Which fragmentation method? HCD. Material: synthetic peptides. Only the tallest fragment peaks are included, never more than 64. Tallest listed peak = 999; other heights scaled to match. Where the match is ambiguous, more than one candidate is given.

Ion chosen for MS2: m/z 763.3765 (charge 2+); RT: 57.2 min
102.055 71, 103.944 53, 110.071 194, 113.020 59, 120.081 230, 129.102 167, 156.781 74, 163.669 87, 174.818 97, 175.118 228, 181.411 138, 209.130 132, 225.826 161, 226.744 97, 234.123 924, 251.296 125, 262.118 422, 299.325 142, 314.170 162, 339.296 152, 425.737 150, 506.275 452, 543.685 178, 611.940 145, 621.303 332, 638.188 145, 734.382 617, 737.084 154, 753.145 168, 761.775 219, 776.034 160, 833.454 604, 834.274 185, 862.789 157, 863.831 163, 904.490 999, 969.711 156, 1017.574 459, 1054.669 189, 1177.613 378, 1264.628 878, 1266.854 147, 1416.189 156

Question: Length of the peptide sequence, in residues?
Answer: Length: 13 residues.

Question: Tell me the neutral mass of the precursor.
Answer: It is 1524.738 Da, since (m/z − 1.00728) × 2 gives that value.

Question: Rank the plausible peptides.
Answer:
  NFSC(cam)LAVLDLMSR | 0.99

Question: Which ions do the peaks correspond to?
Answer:
120.081	immonium F
175.118	y_1
234.123	a_2
262.118	b_2
506.275	y_4
621.303	y_5
734.382	y_6
833.454	y_7
904.490	y_8
1017.574	y_9
1177.613	y_10

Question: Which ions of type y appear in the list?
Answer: y1, y4, y5, y6, y7, y8, y9 and y10.

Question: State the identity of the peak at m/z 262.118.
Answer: At m/z 262.118 the ion is b_2, which denotes the first 2 residues (NF), charge 1+.

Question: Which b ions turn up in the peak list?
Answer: b2.

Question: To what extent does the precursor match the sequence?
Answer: The calculated m/z equals 763.3787; accordingly, the error equals -2.9 ppm.